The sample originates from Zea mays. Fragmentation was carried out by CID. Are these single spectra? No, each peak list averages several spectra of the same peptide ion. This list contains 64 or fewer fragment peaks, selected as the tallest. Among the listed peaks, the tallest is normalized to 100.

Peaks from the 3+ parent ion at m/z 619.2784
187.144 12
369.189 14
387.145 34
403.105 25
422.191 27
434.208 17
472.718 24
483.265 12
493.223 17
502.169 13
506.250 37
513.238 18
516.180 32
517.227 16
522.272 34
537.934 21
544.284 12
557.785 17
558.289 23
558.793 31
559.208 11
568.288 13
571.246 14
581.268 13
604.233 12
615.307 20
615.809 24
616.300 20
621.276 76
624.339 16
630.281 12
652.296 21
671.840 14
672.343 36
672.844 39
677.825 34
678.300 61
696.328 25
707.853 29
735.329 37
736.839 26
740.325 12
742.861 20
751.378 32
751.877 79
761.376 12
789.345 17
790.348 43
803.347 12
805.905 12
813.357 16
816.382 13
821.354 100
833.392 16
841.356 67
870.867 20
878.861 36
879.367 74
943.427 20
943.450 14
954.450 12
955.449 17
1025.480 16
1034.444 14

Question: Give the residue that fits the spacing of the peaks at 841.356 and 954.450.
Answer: Gap 113.094: leucine or isoleucine (L/I), residue mass 113.084.

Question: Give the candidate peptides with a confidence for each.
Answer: VDGDDITDALYGDHGHR
Posterior probability: 0.99

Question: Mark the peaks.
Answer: 821.35: y15^2+; 621.28: y5; 879.37: y16^2+ isotope; 841.36: y7; 678.30: y6; 506.25: y4; 735.33: y13^2+; 878.86: y16^2+; 387.15: b4; 677.83: y12^2+; 403.11: internal DGDD; 513.24: y9^2+; 1025.48: y9; 369.19: y3; 502.17: b5; 954.45: y8

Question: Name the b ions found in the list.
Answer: b4 and b5.

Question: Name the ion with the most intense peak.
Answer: m/z 821.354 corresponds to y15^2+, i.e. the last 15 residues (GDDITDALYGDHGHR), charge 2+.

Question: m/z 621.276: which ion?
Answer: The peak at m/z 621.276 is assigned to y5, which represents the last 5 residues (DHGHR), charge 1+.